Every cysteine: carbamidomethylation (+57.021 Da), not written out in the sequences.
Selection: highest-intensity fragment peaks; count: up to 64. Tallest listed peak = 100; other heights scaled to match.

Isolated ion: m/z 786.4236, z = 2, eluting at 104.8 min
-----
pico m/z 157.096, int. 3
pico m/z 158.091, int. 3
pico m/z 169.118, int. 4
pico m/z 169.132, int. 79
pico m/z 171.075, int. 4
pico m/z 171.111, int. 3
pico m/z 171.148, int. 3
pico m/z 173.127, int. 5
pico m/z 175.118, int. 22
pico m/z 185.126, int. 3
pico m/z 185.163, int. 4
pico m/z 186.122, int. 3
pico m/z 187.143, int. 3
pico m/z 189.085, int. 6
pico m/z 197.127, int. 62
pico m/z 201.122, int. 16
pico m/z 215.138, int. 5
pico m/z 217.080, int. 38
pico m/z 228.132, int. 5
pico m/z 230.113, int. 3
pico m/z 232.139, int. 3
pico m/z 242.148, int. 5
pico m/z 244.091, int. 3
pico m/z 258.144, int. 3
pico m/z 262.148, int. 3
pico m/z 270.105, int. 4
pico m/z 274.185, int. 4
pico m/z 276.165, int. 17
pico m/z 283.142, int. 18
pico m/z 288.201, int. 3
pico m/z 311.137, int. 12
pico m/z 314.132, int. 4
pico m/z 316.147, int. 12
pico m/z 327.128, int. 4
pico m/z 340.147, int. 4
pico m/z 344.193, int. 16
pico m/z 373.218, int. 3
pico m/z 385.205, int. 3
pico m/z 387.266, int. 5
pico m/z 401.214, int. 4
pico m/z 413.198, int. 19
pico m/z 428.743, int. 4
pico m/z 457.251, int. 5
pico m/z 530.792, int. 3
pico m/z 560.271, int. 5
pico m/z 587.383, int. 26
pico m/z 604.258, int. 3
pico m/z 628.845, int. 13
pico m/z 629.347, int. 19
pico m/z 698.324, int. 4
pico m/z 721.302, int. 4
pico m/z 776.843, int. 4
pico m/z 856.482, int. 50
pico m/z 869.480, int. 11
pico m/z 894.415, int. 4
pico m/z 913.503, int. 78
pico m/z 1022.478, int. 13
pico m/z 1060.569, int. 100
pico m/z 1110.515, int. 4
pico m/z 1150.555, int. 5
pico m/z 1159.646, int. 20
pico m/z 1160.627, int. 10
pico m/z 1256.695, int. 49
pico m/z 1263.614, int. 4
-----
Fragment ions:
175.118  y1
274.185  y2
387.266  y3
587.383  y5
856.482  y8
428.743  y8 2+
913.503  y9
457.251  y9 2+
1060.569  y10
530.792  y10 2+
1159.646  y11
1256.695  y12
628.845  y12 2+
217.080  b2
316.147  b3
413.198  b4
158.091  y1-NH3
189.085  a2
385.205  a4
169.132  VP-CO internal
173.127  TV-CO internal
197.127  VP internal
201.122  TV internal
270.105  PGD internal
327.128  GPGD internal
344.193  PVF internal
401.214  PVFG internal
629.347  y12 2+ M+1
Rank 1: TDVPVFGPGDTVIVR (prob. 99%)
Formula: C71H114N18O22
Calculated monoisotopic mass: 1570.8355 Da
Precursor error: -1.8 ppm
Backbone bonds with an ion: 10 of 14
Observed mass: 1570.833 Da
Order taken from the database: T1-D2, P8-D10, T11-V12

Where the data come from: Digest: trypsin. Data were collected on Q Exactive.